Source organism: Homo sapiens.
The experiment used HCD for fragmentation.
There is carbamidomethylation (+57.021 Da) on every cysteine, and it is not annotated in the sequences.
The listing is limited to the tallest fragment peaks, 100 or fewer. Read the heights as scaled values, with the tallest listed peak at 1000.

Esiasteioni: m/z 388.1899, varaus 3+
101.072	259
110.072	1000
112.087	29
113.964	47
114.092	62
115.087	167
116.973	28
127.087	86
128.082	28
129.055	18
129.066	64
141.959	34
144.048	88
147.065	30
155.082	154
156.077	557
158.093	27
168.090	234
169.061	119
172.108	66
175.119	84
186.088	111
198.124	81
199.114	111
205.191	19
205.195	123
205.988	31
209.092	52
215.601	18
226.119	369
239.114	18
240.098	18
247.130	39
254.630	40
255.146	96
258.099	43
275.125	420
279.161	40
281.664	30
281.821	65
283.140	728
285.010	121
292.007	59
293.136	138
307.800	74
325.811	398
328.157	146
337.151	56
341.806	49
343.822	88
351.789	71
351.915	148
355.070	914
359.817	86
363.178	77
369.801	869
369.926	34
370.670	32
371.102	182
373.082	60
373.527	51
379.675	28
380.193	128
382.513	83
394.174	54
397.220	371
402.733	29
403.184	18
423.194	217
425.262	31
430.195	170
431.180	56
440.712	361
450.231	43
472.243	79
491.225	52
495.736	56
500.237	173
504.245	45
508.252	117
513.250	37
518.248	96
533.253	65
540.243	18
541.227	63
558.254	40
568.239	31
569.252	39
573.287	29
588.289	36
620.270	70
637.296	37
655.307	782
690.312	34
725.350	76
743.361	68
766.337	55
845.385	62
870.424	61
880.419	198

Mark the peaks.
[(156.08, "y1 +H"), (293.14, "y2 +H"), (430.20, "y3 +H"), (215.60, "y3^2"), (558.25, "y4 +Q"), (655.31, "y5 +P"), (328.16, "y5^2"), (880.42, "y7 +PQ"), (440.71, "y7^2"), (533.25, "y9^2 +GQ"), (155.08, "b2 +PG"), (283.14, "b3 +Q"), (380.19, "b4 +P"), (508.25, "b5 +Q"), (870.42, "b8 +PQH"), (504.25, "b9^2 +H"), (275.13, "y2-H2O"), (540.24, "y4-H2O"), (541.23, "y4-NH3"), (766.34, "y6-NH3"), (491.23, "b5-NH3"), (495.74, "b9-NH3^2"), (127.09, "a2"), (255.15, "a3"), (382.51, "precursor-NH3^3"), (363.18, "int(PQH)"), (403.18, "int(QHH)"), (500.24, "int(PQHH)"), (588.29, "int(PQPQH)"), (725.35, "int(PQPQHH)"), (101.07, "imm(Q)"), (110.07, "imm(H)")]

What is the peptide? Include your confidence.
PGQPQPQHHH
ID confidence: almost certain, 99%

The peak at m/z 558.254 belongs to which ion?
The m/z 558.254 peak is y4, meaning the last 4 residues (QHHH), charge 1+.

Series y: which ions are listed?
y1, y2, y3, y4, y5, y7 and y9.

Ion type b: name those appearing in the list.
b2, b3, b4, b5, b8 and b9.

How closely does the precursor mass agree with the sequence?
The m/z should be 388.1882 in theory, so the error is +4.4 ppm.